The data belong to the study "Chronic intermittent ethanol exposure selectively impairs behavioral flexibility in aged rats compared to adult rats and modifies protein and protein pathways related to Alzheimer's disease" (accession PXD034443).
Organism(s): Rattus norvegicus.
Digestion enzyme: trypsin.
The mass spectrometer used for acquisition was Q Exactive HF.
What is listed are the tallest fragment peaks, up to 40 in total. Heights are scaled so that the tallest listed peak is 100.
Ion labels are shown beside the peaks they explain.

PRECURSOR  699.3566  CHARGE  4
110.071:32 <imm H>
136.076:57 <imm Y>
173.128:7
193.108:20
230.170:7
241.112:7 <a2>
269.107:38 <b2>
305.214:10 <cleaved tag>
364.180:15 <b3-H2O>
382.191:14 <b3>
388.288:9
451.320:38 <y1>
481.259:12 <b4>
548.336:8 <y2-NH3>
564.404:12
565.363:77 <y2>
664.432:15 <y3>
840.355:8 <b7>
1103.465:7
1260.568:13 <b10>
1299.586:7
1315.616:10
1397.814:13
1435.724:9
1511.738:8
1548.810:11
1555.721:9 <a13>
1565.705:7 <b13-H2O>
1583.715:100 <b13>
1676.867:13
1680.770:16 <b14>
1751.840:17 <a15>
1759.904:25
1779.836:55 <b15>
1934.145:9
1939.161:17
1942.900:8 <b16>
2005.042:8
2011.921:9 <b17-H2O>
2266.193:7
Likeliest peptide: HMLVEDDYTRPPEPVYSTVNK[+304.2071]
P(correct): 99%
Mods: a TMTpro tag on K21 | Share of listed intensity explained: 74% | Bond coverage: 12 of 20 | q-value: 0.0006 | Species: Rattus norvegicus | Order not shown by the fragments: H1-M2, E5-D7, Y8-R10, P11-E13, S17-T18